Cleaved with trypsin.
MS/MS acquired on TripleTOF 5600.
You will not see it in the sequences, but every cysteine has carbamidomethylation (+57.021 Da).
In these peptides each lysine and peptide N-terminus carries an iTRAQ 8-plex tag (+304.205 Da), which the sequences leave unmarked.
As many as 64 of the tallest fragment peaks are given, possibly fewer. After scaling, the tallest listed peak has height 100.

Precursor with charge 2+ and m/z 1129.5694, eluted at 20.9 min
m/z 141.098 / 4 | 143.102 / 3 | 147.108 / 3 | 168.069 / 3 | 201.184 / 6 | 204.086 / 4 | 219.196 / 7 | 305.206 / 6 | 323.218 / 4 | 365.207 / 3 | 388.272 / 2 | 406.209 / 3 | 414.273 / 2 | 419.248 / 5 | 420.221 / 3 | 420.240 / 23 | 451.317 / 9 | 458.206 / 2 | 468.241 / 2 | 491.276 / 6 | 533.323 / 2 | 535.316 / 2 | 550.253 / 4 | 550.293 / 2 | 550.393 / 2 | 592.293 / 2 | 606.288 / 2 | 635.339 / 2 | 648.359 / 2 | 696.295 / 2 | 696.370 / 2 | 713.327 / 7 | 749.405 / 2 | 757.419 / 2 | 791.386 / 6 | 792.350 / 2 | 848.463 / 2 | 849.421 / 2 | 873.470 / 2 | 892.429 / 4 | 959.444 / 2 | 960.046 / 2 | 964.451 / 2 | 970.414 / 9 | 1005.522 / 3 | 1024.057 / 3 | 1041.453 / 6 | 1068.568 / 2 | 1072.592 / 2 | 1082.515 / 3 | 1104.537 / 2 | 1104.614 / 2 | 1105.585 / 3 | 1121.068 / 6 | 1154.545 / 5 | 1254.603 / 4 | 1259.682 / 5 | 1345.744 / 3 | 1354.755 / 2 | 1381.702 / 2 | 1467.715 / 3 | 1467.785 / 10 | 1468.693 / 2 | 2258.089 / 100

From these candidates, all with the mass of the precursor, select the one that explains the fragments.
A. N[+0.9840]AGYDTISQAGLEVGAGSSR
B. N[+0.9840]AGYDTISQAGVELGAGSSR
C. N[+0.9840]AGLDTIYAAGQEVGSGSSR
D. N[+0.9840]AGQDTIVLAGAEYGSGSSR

N[+0.9840]AGQDTIVLAGAEYGSGSSR, option D. Matched b and y ions by option: 3 for A, 3 for B, 4 for C and 13 for D.

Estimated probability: 99%
Identified fragments:
  406.21 y4
  420.24 b1
  491.28 b2
  550.25 y6
  696.30 y7-17
  713.33 y7
  791.39 b5
  892.43 b6
  970.41 y10
  1005.52 b7
  1041.45 y11
  1121.07 parent-17^2+
  1154.55 y12
  1345.74 b11
  1467.72 y15